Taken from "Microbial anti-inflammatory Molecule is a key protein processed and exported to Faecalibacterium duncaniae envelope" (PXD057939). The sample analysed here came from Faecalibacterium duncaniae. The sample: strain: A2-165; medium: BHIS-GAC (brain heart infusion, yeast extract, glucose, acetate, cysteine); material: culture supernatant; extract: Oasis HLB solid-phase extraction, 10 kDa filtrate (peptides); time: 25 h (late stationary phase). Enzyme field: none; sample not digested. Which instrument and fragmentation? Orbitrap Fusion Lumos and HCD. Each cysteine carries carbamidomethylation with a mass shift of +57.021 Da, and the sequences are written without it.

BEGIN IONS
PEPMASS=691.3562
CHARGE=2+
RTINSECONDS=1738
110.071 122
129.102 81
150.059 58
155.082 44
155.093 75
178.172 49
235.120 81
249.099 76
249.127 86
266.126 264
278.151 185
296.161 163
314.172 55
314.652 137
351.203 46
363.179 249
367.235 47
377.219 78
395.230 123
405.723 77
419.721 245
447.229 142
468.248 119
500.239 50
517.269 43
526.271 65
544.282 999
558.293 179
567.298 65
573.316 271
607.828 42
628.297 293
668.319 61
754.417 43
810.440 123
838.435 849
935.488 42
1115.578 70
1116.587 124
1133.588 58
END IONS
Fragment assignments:
y1 +M: 150.059
y2 +V: 249.127
y4 +PT: 447.229
y5 +P: 544.282
y7 +PL: 754.417
y10 +PHQ: 1116.587
b2 +HQ: 266.126
b3 +P: 363.179
b4 +H: 500.239
b5 +Q: 628.297
b7 +PL: 838.435
b7++: 419.721
b8 +P: 935.488
b8++: 468.248
b10 +PT: 1133.588
b10++: 567.298
y5-H2O: 526.271
b2-NH3: 249.099
b10-H2O: 1115.578
b10-H2O++: 558.293
b11-H2O++: 607.828
a7: 810.440
int PH: 235.120
int PPT-H2O: 278.151
int PPT: 296.161
int PPTV: 395.230
int PHQPL: 573.316
immonium H: 110.071
Candidate: HQPHQPLPPTVM (confidence 0.99)
Formula: C62H96N18O16S
Mass error: +0.4 ppm
Bond coverage: 8 of 11
Order not shown by the fragments: H1-Q2, P6-L7, P9-T10